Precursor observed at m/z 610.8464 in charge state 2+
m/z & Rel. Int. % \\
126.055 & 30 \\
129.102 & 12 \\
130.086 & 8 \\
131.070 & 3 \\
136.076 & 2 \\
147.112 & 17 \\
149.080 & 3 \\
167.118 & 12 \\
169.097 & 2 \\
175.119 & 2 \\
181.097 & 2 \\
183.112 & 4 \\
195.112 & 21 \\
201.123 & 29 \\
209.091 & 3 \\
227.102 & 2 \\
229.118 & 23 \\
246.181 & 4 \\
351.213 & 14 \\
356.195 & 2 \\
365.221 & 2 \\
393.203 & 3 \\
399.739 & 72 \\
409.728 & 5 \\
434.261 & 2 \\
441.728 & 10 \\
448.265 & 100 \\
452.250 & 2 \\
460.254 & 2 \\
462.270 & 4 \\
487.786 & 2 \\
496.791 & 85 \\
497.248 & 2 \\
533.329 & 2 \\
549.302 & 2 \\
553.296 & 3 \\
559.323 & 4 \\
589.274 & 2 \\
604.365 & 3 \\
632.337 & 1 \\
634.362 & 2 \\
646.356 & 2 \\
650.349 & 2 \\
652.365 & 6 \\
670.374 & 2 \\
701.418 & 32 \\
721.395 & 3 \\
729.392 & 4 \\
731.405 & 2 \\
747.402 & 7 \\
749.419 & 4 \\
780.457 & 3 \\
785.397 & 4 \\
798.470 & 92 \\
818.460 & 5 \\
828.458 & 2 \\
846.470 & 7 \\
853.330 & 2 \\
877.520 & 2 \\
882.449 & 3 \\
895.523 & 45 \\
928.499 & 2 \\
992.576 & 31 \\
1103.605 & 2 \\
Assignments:
m/z 129.102: y1-H2O
m/z 130.086: y1-NH3
m/z 147.112: y1
m/z 167.118: int PP-CO
m/z 169.097: int PA
m/z 195.112: int PP
m/z 201.123: a2
m/z 209.091: int EP-H2O
m/z 227.102: int EP
m/z 229.118: b2
m/z 246.181: y2
m/z 351.213: y7²⁺
m/z 399.739: y8²⁺
m/z 434.261: y4
m/z 448.265: y9²⁺
m/z 452.250: int PPAVS
m/z 460.254: int PPPPA
m/z 462.270: int PPPAV
m/z 487.786: y10-H2O²⁺
m/z 496.791: y10²⁺
m/z 533.329: y5
m/z 549.302: int PPPAVS
m/z 553.296: int PPAVST
m/z 559.323: int PPPPAV
m/z 604.365: y6
m/z 701.418: y7
m/z 780.457: y8-H2O
m/z 798.470: y8
m/z 877.520: y9-H2O
m/z 895.523: y9
m/z 992.576: y10
m/z 1103.605: y11-H2O
Top candidate: VEPPPPAVSTVK
Reliability: firm, 99%
Competing matches: n/a
PTMs: none; Formula: C56H93N13O17; Monoisotopic mass: 1219.6812 Da; Mass error: -2.4 ppm; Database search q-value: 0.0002; Order not shown by the fragments: V1-E2, S9-T10

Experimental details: Sample organism: Marchantia polymorpha. The digestion used trypsin. The spectra come from Orbitrap Exploris 480, and fragmentation was by HCD.